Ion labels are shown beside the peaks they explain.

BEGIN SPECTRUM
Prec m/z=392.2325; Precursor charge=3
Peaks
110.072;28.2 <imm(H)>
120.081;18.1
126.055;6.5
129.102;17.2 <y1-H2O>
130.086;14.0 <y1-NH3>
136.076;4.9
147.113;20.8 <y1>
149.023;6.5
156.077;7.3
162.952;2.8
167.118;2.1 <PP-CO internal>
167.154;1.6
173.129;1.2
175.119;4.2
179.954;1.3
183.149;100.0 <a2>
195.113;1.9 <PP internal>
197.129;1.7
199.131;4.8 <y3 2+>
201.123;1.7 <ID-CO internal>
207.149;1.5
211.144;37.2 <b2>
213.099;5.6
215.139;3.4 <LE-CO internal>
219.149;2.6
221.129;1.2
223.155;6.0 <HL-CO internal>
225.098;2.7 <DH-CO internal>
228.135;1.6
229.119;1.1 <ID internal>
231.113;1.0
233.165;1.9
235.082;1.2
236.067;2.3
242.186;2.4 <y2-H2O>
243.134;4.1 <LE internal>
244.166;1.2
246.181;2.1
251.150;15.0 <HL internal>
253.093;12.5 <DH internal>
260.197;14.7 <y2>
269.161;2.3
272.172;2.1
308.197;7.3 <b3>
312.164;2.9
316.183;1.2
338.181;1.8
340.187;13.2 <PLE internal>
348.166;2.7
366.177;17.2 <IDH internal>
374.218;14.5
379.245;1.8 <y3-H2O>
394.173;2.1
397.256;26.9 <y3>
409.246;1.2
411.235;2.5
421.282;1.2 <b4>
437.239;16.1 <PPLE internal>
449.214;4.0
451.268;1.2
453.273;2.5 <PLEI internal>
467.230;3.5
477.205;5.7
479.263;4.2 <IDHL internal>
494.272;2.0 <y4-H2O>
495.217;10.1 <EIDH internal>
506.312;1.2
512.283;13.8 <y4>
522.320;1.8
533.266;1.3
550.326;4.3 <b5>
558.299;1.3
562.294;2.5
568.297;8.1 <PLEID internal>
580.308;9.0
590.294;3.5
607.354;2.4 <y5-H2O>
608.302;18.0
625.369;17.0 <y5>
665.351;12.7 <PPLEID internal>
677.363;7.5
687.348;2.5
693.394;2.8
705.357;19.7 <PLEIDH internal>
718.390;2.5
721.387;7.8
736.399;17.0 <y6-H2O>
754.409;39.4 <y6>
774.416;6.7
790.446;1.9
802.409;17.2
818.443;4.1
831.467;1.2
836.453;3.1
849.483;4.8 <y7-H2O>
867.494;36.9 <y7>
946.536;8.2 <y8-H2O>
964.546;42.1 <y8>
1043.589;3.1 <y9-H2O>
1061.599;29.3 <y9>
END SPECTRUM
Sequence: LPPLEIDHLK 99%
Formula: C55H91N13O15; Error: -0.1 ppm; Intensity explained: 75%; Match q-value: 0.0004

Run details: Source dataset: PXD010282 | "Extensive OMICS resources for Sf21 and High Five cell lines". Species listed for the study: Spodoptera frugiperda and Trichoplusia ni. Sample conditions: strain: Sf21; material: cells; extract: tryptic peptides, high pH reversed-phase prefractionated; method: MaxQuant Andromeda peak list, HCD FTMS. Digested with trypsin. Fragment m/z values are singly charged equivalents where a charge could be assigned, and as recorded otherwise.